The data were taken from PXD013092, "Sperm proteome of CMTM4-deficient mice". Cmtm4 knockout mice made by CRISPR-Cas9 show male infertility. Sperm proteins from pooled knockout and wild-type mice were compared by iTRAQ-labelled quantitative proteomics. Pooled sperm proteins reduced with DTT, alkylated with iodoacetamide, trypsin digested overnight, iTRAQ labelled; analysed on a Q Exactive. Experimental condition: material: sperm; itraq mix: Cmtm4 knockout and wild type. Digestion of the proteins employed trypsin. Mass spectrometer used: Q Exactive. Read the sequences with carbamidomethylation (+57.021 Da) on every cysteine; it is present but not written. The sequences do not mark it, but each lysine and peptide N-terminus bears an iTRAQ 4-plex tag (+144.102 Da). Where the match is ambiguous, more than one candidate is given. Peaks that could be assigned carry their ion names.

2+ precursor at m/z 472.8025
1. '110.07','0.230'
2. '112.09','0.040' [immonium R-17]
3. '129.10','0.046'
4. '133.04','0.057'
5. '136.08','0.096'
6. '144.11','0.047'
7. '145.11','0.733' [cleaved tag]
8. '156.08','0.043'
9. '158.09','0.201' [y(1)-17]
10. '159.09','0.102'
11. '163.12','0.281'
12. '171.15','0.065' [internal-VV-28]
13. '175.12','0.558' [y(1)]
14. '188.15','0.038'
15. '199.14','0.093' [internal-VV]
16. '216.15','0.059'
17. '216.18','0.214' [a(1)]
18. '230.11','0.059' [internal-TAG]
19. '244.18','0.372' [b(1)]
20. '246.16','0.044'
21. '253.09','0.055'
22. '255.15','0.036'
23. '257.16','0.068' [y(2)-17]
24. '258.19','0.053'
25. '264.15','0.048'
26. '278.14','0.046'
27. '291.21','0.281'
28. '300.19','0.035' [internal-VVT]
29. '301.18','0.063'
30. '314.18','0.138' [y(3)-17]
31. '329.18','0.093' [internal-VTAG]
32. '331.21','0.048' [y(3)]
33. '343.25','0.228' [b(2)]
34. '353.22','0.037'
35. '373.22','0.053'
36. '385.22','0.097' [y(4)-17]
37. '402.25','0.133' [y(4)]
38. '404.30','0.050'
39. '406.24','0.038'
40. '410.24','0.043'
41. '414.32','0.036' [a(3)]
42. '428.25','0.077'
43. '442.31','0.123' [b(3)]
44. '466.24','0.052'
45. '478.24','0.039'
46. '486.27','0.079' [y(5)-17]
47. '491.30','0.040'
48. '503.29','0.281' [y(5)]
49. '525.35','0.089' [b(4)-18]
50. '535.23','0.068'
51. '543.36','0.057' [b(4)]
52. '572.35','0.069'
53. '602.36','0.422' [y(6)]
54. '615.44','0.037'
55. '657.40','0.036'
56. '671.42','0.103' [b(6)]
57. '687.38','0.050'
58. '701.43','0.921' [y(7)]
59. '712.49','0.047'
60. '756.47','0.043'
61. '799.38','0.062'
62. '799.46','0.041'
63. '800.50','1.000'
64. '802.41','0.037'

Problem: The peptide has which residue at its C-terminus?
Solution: Arginine, R.

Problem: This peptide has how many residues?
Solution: Residues: 8.

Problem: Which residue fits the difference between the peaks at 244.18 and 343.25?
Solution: The step is 99.07; valine (V) has residue mass 99.07 and matches it.

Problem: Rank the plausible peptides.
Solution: VVVTAGVR
Confidence in the match: 99%